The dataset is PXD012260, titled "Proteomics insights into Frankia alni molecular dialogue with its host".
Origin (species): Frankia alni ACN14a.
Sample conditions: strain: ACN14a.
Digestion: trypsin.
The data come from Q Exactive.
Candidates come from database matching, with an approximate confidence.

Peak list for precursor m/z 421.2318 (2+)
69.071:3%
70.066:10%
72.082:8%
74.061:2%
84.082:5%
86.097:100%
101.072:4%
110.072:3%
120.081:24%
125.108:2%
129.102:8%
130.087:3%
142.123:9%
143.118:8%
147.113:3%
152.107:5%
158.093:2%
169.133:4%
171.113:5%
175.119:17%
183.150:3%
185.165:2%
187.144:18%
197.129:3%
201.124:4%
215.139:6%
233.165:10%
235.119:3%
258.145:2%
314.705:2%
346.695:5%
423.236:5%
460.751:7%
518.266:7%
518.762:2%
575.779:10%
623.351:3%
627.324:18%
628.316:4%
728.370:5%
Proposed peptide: LTGFTFR (98%)
Mods: none; Molecular formula: C40H60N10O10; Theoretical neutral mass: 840.4494 Da; Error: -0.4 ppm; Protein match: Lipoprotein (FRAAL6195, Q0RCK6); Protein positions: 135-141; Precursor neutral mass: 840.449 Da; Stretches of unproven order: G3-F4, T5-F6
Explained peaks: [(175.119, "y1"), (423.236, "y3"), (627.324, "y5"), (728.370, "y6"), (215.139, "b2"), (158.093, "y1-NH3"), (197.129, "b2-H2O"), (187.144, "a2"), (74.061, "Imm-T"), (86.097, "Imm-L/I"), (120.081, "Imm-F")]